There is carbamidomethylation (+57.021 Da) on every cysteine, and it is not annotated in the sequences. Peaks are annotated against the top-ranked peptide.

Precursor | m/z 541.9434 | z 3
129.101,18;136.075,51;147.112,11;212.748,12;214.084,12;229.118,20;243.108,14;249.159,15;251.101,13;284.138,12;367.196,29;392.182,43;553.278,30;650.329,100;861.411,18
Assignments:
y5	650.329
imm Y	136.075
b3	392.182
y4	553.278
y3	367.196
b2	229.118
y1-H2O	129.101
b7	861.411
int. NQ	243.108
int. PW	284.138
y1	147.112
What it could be:
  IDYINQNLPWGYK (99%)
Backbone bonds with an ion: 7 of 12
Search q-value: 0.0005
Source protein: Alpha-2-HS-glycoprotein (AHSG, P02765)
Position in protein: 45-57
Protein's organism: Homo sapiens
Precursor neutral mass: 1622.808 Da
Order not shown by the fragments: I1-D2, I4-N7, G11-Y12

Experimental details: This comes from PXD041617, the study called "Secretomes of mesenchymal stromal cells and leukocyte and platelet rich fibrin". The biological material was derived from Homo sapiens. Conditioned media (48 h supplement-free culture or L-PRF), 3 kDa ultrafiltration, BCA assay, 10 µg protein trypsin digested; 0.5 µg peptides on Ultimate 3000 nano-LC with Orbitrap Exploris 480, label-free quantitation. Recorded for this sample: material: L-PRF conditioned medium; extract: conditioned medium, 3 kDa ultrafiltration. Digestion was done with trypsin. Spectra were acquired by HCD fragmentation.